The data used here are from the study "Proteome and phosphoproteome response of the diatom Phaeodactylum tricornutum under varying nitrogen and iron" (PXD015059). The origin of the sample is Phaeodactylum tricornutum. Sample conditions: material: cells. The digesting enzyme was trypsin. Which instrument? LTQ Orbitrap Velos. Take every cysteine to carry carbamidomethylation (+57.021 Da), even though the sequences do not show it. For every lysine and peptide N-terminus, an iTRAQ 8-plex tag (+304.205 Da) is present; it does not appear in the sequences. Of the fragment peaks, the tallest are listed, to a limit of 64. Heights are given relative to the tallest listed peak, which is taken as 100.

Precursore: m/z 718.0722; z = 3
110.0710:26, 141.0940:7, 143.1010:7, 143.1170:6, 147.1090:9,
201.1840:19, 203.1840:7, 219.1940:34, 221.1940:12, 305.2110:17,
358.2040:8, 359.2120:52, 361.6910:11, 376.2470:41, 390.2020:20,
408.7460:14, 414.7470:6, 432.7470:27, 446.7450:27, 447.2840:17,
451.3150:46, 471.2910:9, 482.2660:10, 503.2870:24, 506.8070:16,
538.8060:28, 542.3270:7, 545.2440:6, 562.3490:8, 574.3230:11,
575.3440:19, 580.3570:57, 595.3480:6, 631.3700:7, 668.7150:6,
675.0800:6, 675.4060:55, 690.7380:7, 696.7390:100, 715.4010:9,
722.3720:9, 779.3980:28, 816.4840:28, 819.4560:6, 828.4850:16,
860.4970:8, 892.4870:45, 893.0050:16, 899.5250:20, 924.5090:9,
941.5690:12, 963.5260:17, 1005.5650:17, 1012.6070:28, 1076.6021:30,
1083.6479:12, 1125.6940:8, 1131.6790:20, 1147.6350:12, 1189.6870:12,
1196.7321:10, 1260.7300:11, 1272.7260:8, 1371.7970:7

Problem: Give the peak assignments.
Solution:
451.32	y1+ +K
580.36	y2+ +E
359.21	y3++ +H
816.48	y4+ +V
408.75	y4++
963.53	y5+ +M(ox)
482.27	y5++
538.81	y6++ +L
1147.64	y7+ +A
574.32	y7++
1260.73	y8+ +L
376.25	b1+ +A
447.28	b2+ +A
575.34	b3+ +Q
722.37	b4+ +M(ox)
779.40	b5+ +G
892.49	b6+ +I
1005.57	b7+ +L
1076.60	b8+ +A
1189.69	b9+ +L
562.35	y2-H2O+
899.53	y5-CH4SO+
1012.61	y6-CH4SO+
506.81	y6-CH4SO++
1083.65	y7-CH4SO+
542.33	y7-CH4SO++
1196.73	y8-CH4SO+
715.40	b5-CH4SO+
828.49	b6-CH4SO+
941.57	b7-CH4SO+
1125.69	b9-CH4SO+
1272.73	b10-CH4SO+
1371.80	b11-CH4SO+
696.74	parent-CH4SO+++
110.07	Imm-H
305.21	whole tag

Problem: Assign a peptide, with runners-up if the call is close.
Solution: AAQM(ox)GILALM(ox)VHEK, 99%